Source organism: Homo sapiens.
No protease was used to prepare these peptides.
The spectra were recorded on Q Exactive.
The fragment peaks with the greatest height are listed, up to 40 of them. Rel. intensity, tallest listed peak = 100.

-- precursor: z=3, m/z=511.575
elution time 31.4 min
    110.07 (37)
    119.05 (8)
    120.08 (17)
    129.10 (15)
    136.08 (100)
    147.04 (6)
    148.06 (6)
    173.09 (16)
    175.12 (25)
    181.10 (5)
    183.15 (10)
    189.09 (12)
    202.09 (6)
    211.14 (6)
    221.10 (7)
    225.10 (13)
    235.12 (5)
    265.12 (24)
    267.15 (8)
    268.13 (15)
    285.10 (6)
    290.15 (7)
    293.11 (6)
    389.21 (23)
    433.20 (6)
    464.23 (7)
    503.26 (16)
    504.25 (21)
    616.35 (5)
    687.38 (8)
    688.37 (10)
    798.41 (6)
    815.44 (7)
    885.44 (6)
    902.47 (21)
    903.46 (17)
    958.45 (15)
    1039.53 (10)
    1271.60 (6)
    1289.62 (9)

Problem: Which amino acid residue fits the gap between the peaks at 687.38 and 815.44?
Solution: The spacing of 128.06 matches glutamine (Q), whose residue mass is 128.06.

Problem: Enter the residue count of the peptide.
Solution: It has 13 residues.

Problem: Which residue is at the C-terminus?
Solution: R, that is, arginine.

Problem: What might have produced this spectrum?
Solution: YENSHSQAINVDR (0.99)

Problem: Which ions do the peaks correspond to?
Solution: 110.07 = Imm-H, 136.08 = Imm-Y, 175.12 = y1+, 225.10 = internal SH, 265.12 = a2+, 290.15 = y2+, 293.11 = b2+, 389.21 = y3+, 503.26 = y4+, 616.35 = y5+, 687.38 = y6+, 798.41 = y7-NH3+, 815.44 = y7+, 885.44 = y8-NH3+, 902.47 = y8+, 1039.53 = y9+

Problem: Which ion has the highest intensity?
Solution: mz=136.08; ion=Imm-Y; description=the immonium ion of tyrosine